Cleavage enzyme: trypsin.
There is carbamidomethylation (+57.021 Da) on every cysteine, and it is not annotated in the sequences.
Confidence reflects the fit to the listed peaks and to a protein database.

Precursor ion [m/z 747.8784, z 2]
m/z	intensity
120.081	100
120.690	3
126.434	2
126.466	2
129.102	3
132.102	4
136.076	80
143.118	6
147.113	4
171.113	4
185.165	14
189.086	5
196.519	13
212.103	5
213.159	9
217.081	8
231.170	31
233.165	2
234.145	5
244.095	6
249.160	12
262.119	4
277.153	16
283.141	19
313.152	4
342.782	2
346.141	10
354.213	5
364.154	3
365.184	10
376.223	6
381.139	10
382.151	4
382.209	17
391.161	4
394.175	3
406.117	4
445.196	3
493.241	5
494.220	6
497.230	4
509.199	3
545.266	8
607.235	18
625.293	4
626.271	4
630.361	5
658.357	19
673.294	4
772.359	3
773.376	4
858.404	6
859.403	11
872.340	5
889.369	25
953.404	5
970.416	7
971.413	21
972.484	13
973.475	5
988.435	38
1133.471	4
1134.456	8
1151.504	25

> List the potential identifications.
#1 DTFNEPNAVYLVL, 0.99

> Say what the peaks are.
{"Imm-F": 120.081, "Imm-Y": 136.076, "b_9": 988.435, "y_2": 231.170, "b_8": 889.369, "b_10": 1151.504, "b_9-NH3": 971.413, "int PNAVYL": 658.357, "int PNA": 283.141, "b_5": 607.235, "int PNAV": 382.209, "int YL": 277.153, "int YL-CO": 249.160, "b_3-H2O": 346.141, "y_2-H2O": 213.159, "b_10-NH3": 1134.456, "b_2": 217.081, "b_9-H2O": 970.416, "int NE": 244.095, "int AV-CO": 143.118, "int VYL": 376.223, "a_2": 189.086, "int PN": 212.103, "b_8-NH3": 872.340, "int FN": 262.119, "int AV": 171.113, "y_1": 132.102, "int FNE": 391.161, "b_3": 364.154}

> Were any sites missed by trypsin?
No site was missed.

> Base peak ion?
The m/z 120.081 peak is Imm-F, meaning the immonium ion of phenylalanine.

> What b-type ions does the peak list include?
b2, b3, b5, b8, b9 and b10.

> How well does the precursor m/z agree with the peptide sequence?
The calculated m/z equals 747.8774; accordingly, the error equals +1.4 ppm.